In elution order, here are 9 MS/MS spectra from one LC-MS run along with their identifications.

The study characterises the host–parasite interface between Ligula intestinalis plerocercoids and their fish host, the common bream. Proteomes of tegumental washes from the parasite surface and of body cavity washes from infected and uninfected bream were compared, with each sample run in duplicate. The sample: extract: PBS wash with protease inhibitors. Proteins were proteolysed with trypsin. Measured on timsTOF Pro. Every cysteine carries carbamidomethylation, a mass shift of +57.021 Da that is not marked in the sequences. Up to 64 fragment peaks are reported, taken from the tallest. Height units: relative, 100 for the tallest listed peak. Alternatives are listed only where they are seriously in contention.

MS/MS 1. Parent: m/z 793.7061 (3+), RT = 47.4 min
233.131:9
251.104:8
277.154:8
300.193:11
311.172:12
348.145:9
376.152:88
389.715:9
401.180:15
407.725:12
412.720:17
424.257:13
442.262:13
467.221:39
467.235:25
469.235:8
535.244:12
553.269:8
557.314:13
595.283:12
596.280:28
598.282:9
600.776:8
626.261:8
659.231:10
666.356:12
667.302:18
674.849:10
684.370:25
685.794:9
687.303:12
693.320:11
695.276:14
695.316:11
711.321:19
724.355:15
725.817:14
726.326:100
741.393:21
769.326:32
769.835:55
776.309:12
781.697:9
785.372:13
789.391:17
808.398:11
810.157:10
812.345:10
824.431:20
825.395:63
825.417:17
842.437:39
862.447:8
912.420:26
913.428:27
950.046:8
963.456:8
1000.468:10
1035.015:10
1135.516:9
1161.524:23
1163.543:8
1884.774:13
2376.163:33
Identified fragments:
y5 726.326
internal PYD 376.152
y6 825.395
y3 467.221
b8 842.437
y12^2 769.326
y7+i 913.428
y7 912.420
b6 684.370
b7 741.393
b8-18 824.431
b8-17 825.417
internal NQGT 401.180
b7-17 724.355
b4 442.262
b4-18 424.257
y4 595.283
b3-18 311.172
b6-18 666.356
Putative peptide: INTLNQGTPYDYSSVMQYER
Match probability: 90%
Other possibilities: nothing close
Monoisotopic mass: 2378.0849 Da
Stretches of unproven order: I1-L4, N5-Q6, P9-S13, Y18-R20

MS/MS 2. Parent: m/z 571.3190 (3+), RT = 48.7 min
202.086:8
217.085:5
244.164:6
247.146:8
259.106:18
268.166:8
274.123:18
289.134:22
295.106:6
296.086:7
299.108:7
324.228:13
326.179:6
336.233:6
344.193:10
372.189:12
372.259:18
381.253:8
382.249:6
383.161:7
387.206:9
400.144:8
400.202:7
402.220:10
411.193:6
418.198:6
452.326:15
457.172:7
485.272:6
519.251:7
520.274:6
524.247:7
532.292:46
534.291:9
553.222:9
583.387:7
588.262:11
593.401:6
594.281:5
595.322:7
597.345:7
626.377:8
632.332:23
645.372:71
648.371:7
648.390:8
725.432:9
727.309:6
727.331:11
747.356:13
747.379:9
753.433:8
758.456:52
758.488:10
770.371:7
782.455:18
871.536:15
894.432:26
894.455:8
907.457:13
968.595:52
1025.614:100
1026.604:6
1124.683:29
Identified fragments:
y9 1025.614
y5 645.372
y6 758.456
y8 968.595
y4 532.292
y10 1124.683
internal CK 289.134
internal IC 274.123
y3 372.259
y7 871.536
internal PLL 324.228
internal NSGL 372.189
b8-17 727.331
b6 588.262
internal LIC 387.206
internal PLLICK 725.432
b4-18 400.144
internal GPL 268.166
internal PLLIC 597.345
b5-18 457.172
y2 244.164
b2 217.085
Putative peptide: DTNSGLVGPLLICKPK
Match probability: 99%
Other possibilities: nothing close
Monoisotopic mass: 1710.9338 Da
Stretches of unproven order: D1-T2, N3-L6, P15-K16

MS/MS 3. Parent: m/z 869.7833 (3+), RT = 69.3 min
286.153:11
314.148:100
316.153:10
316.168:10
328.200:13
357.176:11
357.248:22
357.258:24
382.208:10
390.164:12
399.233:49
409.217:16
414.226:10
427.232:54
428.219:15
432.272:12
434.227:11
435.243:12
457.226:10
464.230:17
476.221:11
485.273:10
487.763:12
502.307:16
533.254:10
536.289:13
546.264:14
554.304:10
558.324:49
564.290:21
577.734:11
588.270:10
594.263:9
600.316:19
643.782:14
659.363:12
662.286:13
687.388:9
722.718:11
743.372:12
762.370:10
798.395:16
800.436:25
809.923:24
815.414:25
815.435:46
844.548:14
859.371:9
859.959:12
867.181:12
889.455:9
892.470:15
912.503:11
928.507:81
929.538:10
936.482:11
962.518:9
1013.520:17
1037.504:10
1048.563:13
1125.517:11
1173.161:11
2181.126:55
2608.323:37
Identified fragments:
b5 314.148
y9 928.507
y21 2181.126
b6 427.232
a6 399.233
y6 558.324
y8 815.435
y16-18^2 800.436
y3 357.248
b6-18 409.217
y8-17 798.395
y17^2 859.959
a5 286.153
internal TPTG 357.176
internal PAF 316.168
b10 889.455
Putative peptide: AGGAGIPAFFTPTGYGTLIQEGGSPIK
Match probability: 90%
Other possibilities: nothing close
Monoisotopic mass: 2606.3381 Da
Stretches of unproven order: A1-G5, P7-F10, T11-L18, Q20-E21, G22-S24, P25-K27

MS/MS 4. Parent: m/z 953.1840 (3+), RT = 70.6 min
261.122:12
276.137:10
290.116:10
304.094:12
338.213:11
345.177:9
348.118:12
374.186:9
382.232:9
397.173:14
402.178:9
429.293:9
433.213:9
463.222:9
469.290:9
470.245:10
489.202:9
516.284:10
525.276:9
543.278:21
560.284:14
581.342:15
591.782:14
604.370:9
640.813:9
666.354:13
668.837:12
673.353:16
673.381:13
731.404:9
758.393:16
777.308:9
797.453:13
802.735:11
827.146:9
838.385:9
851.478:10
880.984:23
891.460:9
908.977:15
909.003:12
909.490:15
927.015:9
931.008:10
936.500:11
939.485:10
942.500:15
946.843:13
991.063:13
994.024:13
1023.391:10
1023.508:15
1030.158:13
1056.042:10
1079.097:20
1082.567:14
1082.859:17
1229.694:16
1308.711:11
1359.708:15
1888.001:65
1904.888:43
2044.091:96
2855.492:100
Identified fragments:
y20 2044.091
y18 1888.001
y21^2 1079.097
y17^2 908.977
y19^2 994.024
internal GTSV 345.177
b5 489.202
b4 402.178
Putative peptide: GWGTSVIIGVAGAGQEISTRPFQLVTGR
Match probability: 90%
Other possibilities: nothing close
Monoisotopic mass: 2856.5246 Da
Stretches of unproven order: G1-T4, V6-I7, G12-R28

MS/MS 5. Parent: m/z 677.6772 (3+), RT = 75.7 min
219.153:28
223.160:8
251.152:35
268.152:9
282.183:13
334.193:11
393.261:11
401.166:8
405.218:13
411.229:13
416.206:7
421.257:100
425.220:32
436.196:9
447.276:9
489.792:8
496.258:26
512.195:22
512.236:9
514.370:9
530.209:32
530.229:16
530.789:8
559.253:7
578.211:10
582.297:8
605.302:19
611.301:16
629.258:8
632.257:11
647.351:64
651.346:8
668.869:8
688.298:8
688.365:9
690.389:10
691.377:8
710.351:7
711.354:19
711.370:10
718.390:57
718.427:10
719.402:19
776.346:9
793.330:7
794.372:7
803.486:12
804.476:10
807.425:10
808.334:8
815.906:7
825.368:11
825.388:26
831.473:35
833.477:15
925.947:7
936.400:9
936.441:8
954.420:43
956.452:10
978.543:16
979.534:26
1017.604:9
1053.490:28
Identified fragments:
b4 421.257
b6 647.351
b7 718.390
y8 954.420
b2 251.152
b8 831.473
y3 425.220
y9 1053.490
y7 825.388
y4 496.258
b9 978.543
a4 393.261
y8-18 936.400
a2 223.160
internal DVDA 401.166
y6 710.351
Putative peptide: HLGIPEAIFVEDVDAFMK
Match probability: 99%
Other possibilities: nothing close
Monoisotopic mass: 2030.0183 Da
Stretches of unproven order: H1-L2, G3-I4, P5-E6, V13-D14, F16-K18

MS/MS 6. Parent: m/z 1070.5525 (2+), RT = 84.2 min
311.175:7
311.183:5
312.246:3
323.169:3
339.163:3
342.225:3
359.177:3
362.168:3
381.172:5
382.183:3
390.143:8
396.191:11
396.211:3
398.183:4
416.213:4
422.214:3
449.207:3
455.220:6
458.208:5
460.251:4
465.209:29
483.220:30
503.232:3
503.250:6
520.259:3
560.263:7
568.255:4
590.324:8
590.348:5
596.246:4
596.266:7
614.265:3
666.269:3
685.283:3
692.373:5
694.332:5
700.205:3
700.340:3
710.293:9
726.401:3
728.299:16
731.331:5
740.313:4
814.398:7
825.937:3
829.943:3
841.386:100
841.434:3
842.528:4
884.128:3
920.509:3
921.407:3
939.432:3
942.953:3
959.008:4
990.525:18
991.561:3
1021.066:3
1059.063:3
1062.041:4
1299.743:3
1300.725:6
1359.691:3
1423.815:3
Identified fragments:
b9 841.386
b6 483.220
b6-18 465.209
y9 990.525
b8 728.299
b5 396.191
b8-18 710.293
internal GSMN 390.143
y5 590.324
p-17^2 1062.041
internal QSIS 416.213
b7-18 596.246
b7 614.265
internal MNI 359.177
b10-17 921.407
b4 339.163
y12 1299.743
Putative peptide: [Gln->pyro-Glu]-QGGLGSMNIPLVADLTQSISR
Match probability: 90%
Other possibilities: nothing close
Monoisotopic mass: 2139.0994 Da
Stretches of unproven order: Q1-L4, P10-V12, A13-T16, Q17-R21

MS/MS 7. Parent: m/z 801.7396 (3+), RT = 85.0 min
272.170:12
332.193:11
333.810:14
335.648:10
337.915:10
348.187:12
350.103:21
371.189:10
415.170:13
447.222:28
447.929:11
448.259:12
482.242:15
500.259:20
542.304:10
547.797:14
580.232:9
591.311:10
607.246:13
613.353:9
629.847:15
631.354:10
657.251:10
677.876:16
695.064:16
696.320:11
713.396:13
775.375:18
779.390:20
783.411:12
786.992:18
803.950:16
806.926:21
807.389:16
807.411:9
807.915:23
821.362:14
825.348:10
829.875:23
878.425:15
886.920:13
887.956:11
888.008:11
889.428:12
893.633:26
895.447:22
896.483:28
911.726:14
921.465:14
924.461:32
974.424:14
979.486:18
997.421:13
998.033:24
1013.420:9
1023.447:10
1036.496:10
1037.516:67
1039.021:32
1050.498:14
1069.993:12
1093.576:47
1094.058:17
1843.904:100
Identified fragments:
y16 1843.904
y9 1093.576
b4 447.222
y14^2 806.926
y15-17^2 878.425
y15^2 886.920
y2 272.170
b3 332.193
y18^2 1036.496
b5-18 542.304
b6 631.354
y5 613.353
Putative peptide: FALDIACGMAFLHTLEPMIPR
Match probability: 90%
Other possibilities: nothing close
Monoisotopic mass: 2402.1949 Da
Stretches of unproven order: F1-L3, G8-L12, H13-E16, P17-I19, P20-R21

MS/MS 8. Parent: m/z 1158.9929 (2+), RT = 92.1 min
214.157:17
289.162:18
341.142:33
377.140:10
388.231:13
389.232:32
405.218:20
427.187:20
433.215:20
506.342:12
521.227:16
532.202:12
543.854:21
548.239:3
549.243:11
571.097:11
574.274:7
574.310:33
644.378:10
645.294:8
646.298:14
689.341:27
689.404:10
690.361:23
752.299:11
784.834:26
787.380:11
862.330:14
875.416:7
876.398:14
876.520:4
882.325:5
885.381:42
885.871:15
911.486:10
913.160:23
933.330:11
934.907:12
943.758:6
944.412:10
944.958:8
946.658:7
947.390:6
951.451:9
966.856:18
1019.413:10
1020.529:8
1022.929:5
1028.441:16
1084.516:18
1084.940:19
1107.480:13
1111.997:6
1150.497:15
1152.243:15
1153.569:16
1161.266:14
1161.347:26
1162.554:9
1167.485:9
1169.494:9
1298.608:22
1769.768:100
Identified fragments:
y14 1769.768
y14^2 885.381
y5 574.310
y6 689.341
y10 1298.608
b4 433.215
y3 289.162
p-17^2 1150.497
y14-18^2 876.398
y4 388.231
b9 1019.413
b6 645.294
y7 875.416
b5 548.239
Putative peptide: DFGIDPENMFEFWDWVGGR
Match probability: 99%
Other possibilities: nothing close
Monoisotopic mass: 2315.9946 Da
Stretches of unproven order: D1-I4, E7-M9, F10-F12, G17-R19

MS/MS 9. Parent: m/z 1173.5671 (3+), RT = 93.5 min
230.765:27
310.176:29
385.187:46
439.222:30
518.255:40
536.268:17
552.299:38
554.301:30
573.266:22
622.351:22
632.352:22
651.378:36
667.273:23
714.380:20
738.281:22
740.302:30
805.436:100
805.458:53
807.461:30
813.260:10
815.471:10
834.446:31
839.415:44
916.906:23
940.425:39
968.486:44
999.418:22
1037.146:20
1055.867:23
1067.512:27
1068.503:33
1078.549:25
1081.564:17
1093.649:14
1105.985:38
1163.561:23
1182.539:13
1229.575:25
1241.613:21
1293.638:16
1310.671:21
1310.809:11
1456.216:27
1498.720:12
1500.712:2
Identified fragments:
y7 805.436
b9 968.486
b5-18 518.255
y4 552.299
y5 651.378
y3 439.222
y2 310.176
y9 1078.549
b5 536.268
b15 1498.720
Putative peptide: STFLSLMTSTASEAASYEFTTLTCIPGVIEYK
Match probability: 90%
Other possibilities: nothing close
Monoisotopic mass: 3517.6884 Da
Stretches of unproven order: S1-S5, L6-S9, T10-A15, S16-T23, C24-I25, P26-G27, Y31-K32